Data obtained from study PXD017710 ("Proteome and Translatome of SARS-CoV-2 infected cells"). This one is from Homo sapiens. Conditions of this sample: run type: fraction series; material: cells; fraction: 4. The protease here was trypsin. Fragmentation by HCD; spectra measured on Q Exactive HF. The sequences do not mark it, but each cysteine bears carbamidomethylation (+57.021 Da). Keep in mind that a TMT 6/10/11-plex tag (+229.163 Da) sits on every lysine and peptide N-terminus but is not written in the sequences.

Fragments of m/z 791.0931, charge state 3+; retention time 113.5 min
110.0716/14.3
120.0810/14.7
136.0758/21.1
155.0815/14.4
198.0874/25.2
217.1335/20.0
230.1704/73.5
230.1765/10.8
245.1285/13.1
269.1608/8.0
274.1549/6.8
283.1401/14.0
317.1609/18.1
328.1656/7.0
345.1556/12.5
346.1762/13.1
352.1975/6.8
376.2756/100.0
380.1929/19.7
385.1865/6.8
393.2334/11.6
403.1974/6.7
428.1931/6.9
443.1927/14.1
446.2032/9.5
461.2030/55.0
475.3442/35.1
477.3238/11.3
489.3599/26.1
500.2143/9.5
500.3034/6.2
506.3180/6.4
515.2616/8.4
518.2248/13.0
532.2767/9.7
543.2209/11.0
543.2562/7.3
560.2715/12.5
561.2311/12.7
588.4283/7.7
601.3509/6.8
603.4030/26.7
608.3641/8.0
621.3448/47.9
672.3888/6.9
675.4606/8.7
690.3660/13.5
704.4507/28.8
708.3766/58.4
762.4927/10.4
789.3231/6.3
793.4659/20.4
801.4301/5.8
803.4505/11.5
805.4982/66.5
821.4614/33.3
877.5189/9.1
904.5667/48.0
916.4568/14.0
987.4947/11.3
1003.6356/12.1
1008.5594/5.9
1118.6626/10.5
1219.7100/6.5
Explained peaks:
136.08  immonium Y
230.17  intact tag
283.14  internal-PGQ
376.28  y1
380.19  internal-PPGQ
393.23  b1
446.20  internal-PGQY
475.34  y2
506.32  b2
543.26  internal-PPGQY
588.43  y3
621.34  b3
675.46  y4
690.37  b4-H2O
708.38  b4
762.49  y5
793.47  a5
803.45  b5-H2O
821.46  b5
877.52  y6
1008.56  y7
Ranking:
1. YLDSIPPGQYMDSSLVK - 0.99
Formula: C102[13C]8H173N21[15N]2O32S; Monoisotopic mass: 2370.2547 Da; Matched intensity: 45%; Bond coverage: 12 of 16; Observed mass: 2370.257 Da